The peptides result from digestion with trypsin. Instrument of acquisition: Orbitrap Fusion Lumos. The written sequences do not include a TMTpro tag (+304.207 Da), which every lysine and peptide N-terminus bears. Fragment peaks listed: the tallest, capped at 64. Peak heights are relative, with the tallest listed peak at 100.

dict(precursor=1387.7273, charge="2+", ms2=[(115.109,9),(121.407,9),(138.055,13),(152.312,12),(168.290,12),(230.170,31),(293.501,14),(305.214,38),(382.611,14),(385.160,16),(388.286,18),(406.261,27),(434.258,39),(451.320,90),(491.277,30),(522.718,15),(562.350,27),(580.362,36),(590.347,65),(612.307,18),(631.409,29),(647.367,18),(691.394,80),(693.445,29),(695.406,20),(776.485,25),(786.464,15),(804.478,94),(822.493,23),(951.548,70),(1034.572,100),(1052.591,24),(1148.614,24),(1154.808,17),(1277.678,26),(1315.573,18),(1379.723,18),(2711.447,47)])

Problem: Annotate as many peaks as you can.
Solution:
m/z 451.320: y1
m/z 580.362: y2
m/z 693.445: y3
m/z 822.493: y4
m/z 1034.572: y6
m/z 1148.614: y7
m/z 434.258: b1
m/z 491.277: b2
m/z 590.347: b3
m/z 691.394: b4
m/z 804.478: b5
m/z 951.548: b6
m/z 1052.591: b7
m/z 786.464: b5-H2O
m/z 406.261: a1
m/z 562.350: a3
m/z 776.485: a5
m/z 305.214: whole tag

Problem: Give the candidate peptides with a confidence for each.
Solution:
1. EGVTIFTM(ox)GIEGANPDELEK | 99%

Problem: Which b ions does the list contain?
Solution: b1, b2, b3, b4, b5, b6 and b7.

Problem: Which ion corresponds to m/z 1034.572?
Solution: m/z 1034.572 is y6: the last 6 residues (PDELEK), charge 1+.

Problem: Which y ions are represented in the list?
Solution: y1, y2, y3, y4, y6 and y7.

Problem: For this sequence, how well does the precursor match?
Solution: The m/z should be 1387.7243 in theory, so the error is +2.1 ppm.